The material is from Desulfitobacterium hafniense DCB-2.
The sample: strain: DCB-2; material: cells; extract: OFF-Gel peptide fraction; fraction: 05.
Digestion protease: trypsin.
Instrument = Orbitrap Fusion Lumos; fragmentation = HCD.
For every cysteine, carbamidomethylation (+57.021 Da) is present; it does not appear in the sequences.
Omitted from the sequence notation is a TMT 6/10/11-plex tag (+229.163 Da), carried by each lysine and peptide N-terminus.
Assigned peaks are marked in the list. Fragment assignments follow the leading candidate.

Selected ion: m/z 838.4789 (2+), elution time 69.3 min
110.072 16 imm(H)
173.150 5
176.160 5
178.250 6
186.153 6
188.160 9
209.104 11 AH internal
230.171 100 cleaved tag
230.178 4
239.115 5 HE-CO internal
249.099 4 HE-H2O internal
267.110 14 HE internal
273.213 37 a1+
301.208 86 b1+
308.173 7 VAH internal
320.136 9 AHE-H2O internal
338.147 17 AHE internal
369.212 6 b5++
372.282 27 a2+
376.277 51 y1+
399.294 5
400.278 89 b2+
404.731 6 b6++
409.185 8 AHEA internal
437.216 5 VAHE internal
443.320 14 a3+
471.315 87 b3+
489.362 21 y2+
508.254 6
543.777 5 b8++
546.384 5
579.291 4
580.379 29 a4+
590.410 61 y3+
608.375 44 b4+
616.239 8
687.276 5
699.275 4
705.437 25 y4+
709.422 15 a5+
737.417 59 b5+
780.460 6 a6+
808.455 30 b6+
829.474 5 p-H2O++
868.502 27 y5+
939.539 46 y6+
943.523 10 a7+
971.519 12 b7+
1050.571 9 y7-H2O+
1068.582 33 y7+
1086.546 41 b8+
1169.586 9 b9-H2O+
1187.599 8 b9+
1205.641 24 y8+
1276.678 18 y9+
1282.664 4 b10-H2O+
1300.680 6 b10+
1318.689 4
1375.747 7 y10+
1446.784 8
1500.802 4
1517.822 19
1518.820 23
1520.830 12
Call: AVAHEAYDTLK, confident
Mods: only the fixed ones
Chemical formula: C70[13C]8H124N16[15N]2O22
Calculated mass: 1674.9347 Da
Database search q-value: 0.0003
Protein: Fatty acid biosynthesis transcriptional regulator (Dhaf_3822, B8FRS8)
Position in protein: 57-67
Neutral mass: 1674.943 Da